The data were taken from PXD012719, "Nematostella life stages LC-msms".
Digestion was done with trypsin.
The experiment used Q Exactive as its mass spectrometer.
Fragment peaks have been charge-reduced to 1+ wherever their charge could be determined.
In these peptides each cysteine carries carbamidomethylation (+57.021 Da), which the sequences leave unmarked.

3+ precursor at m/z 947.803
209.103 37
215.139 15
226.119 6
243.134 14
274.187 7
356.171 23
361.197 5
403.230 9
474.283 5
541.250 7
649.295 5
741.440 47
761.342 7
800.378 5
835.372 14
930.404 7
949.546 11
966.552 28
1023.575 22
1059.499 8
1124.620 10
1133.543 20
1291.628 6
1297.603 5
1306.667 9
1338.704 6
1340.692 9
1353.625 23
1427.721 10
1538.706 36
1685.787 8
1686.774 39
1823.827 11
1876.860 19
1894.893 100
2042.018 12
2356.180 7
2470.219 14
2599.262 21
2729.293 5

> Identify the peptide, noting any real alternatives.
IEENSNIEEEKVSSETGPQPGLLWR (99%)

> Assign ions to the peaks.
361.20 y2, 474.28 y3, 741.44 y6, 966.55 y8, 1023.58 y9, 1124.62 y10, 1340.69 y12, 1427.72 y13, 2042.02 y18, 2356.18 y21, 2470.22 y22, 2599.26 y23, 243.13 b2, 800.38 b7, 1291.63 y23-NH3++, 649.30 b11-H2O++, 215.14 a2

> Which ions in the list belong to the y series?
y2, y3, y6, y8, y9, y10, y12, y13, y18, y21, y22 and y23.

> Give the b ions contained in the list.
b2 and b7.

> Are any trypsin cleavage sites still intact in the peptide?
Missed cleavages: 1; C-terminal to K11.

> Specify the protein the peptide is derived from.
Transmembrane protein 263 (NEMVEDRAFT_v1g241754, A7RZF2), residues 40 to 64.